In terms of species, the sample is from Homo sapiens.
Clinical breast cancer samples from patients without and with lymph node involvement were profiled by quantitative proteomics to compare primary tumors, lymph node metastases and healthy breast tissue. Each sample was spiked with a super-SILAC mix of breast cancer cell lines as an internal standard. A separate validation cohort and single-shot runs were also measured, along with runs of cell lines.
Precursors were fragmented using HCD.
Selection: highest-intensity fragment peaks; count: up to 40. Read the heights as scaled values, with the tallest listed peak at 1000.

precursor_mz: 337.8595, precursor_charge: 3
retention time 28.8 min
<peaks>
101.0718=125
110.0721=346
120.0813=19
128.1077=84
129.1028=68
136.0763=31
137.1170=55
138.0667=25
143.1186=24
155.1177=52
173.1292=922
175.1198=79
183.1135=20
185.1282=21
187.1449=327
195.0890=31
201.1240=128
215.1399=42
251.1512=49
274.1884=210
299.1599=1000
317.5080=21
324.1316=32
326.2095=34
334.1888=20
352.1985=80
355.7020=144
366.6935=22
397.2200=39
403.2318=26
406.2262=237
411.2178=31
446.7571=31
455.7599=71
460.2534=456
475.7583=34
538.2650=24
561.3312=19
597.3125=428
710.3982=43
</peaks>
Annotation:
imm H: 110.0721
a2: 173.1292
y1: 175.1198
b2-18: 183.1135
internal TL-28: 187.1449
internal HG: 195.0890
b2: 201.1240
internal TL: 215.1399
internal LH: 251.1512
y2: 274.1884
y5^2: 299.1599
internal HGE: 324.1316
internal TLH-18: 334.1888
internal TLH: 352.1985
y6^2: 355.7020
y7-18^2: 397.2200
y3: 403.2318
y7^2: 406.2262
y8-18^2: 446.7571
y8^2: 455.7599
y4: 460.2534
y5: 597.3125
y6: 710.3982
Peptide: TVTLHGEVR
Probability correct: 99%
Matched intensity: 87%
Backbone bonds with an ion: 8 of 8
From protein: Tenascin (TNC, P24821)